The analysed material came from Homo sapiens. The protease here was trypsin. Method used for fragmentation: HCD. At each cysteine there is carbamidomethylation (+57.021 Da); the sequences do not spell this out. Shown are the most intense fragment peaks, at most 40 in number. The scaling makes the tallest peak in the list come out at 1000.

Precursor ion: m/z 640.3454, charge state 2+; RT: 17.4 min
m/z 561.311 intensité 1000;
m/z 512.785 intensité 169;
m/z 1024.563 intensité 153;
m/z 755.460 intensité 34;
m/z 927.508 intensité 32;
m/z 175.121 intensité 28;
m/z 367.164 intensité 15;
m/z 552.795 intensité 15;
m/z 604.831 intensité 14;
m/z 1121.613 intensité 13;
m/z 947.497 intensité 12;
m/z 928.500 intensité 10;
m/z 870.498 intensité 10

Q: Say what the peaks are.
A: 175.121 (y1) | 755.460 (y6) | 927.508 (y8) | 1024.563 (y9) | 512.785 (y9²⁺) | 1121.613 (y10) | 561.311 (y10²⁺) | 604.831 (y11²⁺) | 552.795 (y10-NH3²⁺) | 367.164 (int PPGD)

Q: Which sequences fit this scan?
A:
1. ASPPGDLQNPKR (confidence 0.99)

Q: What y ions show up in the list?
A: y1, y6, y8, y9, y10 and y11.

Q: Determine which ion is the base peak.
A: The peak at m/z 561.311 is assigned to y10²⁺, which represents the last 10 residues (PPGDLQNPKR), charge 2+.

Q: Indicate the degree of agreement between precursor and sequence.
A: Theoretical m/z = 640.3413, thus error = +6.4 ppm.